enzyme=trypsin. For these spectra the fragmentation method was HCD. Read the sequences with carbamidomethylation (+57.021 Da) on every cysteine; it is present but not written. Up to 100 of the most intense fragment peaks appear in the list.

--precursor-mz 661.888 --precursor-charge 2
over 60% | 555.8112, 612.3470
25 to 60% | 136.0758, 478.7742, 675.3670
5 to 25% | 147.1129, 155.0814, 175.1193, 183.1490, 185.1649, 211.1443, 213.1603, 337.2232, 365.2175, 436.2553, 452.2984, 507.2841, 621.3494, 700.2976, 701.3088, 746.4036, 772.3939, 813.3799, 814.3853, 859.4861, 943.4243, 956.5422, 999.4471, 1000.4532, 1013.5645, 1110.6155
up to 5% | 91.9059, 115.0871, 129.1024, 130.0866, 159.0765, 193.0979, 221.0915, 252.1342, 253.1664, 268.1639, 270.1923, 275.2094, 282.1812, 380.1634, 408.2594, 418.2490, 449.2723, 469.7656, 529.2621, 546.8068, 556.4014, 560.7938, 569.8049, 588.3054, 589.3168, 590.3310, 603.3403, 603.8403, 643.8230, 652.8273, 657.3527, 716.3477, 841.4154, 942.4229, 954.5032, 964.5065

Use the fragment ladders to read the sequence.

Since the precursor at m/z 661.888 has charge 2+, its neutral mass is 1321.761 Da.

The y series is read from the C-terminus and starts from water plus a proton (19.018):
y1 147.1129: +128.0951 = K
y2 275.2094: +128.0965 = K
y4 449.2723: +174.0629 = perhaps S + S
y6 675.3670: +226.0947 = possibly E + P (order not shown)
y7 746.4036: +71.0366 = A
y8 859.4861: +113.0825 = L/I
y9 956.5422: +97.0561 = P
y10 1013.5645: +57.0223 = G
y11 1110.6155: +97.0510 = P
Intact peptide (MH+) less the final y ion: 212.15 = possibly L/I + V (order not shown)

From these steps alone: <gap 212.15>PGPLA<gap 226.0947><gap 174.0629>KK. Mass does not tell L from I, so L stands for either.

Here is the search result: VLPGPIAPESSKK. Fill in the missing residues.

Gap 212.15 -> VL (212.152)
Gap 226.0947 -> PE (226.095)
Gap 174.0629 -> SS (174.064)
The whole peptide comes to 1321.761 Da, against 1321.761 measured.

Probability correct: 0.99
Peaks accounted for:
y(11)++	555.8112
y(12)++	612.3470
y(6)	675.3670
y(9)++	478.7742
y(7)	746.4036
y(11)	1110.6155
a(2)	185.1649
y(10)	1013.5645
y(9)	956.5422
int. PGPIA	436.2553
y(10)++	507.2841
int. PG	155.0814
int. LP-CO	183.1490
b(2)	213.1603
y(8)	859.4861
y(1)	147.1129
int. LPGP	365.2175
int. LP	211.1443
int. PIA	282.1812
y(1)-H2O	129.1024
y(12)-NH3++	603.8403
y(4)	449.2723
y(11)-H2O++	546.8068
int. PESSK	529.2621
int. LPG	268.1639
y(1)-NH3	130.0866
int. PGP	252.1342
y(6)-H2O	657.3527
y(2)	275.2094
y(9)-H2O++	469.7656